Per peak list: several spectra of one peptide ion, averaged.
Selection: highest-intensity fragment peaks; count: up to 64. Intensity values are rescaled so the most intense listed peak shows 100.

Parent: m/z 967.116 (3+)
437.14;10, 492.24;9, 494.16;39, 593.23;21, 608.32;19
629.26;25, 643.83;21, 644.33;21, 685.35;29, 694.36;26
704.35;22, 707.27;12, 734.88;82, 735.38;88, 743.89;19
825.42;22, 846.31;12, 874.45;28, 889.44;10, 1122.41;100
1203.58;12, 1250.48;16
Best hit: YTTPLQGLGANVATVYQPGC[Carbamidomethyl]TNVGC[Carbamidomethyl]SGN
How sure: 90%
Calculated monoisotopic mass: 2898.3276 Da
Explained intensity: 44%
Cleavages seen: 8 of 27
Order taken from the database: Y1-Q6, G7-L8, G9-Y16, P18-T21, C25-N28
Ion assignments: {"437.14": "y4", "492.24": "int TVYQ", "494.16": "y5", "593.23": "y6", "629.26": "int PGC[Carbamidomethyl]TNV", "704.35": "b6", "707.27": "y7", "874.45": "b8", "1122.41": "y11", "1250.48": "y12"}

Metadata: The sample was obtained from Zea mays. The method of fragmentation was CID.